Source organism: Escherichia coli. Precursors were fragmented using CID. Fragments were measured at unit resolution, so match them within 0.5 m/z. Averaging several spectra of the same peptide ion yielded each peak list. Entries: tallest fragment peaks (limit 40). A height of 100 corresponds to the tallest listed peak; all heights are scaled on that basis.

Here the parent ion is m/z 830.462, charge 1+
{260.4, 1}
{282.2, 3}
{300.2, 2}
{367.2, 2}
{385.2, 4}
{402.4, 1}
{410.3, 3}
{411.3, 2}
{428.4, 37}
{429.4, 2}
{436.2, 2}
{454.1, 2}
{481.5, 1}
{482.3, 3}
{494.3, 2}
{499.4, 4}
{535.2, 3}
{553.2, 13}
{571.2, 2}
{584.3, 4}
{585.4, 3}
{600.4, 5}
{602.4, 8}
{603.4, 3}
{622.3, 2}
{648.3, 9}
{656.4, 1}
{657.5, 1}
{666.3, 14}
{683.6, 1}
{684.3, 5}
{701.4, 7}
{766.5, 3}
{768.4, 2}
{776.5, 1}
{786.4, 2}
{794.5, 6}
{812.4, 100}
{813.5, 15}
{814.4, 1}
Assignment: ETTAPALK
Est. probability: 99%
Modifications: none
Formula: C36H63N9O13
Intensity explained: 60%
Protein: Magnesium-transporting ATPase, P-type 1 (mgtA, P0ABB8)
Location: 549-556
Fragment assignments: {"812.4": "precursor-H2O+", "428.4": "y4+", "666.3": "b7-H2O+", "553.2": "b6-H2O+", "385.2": "b4-H2O+", "429.4": "y4+ 13C"}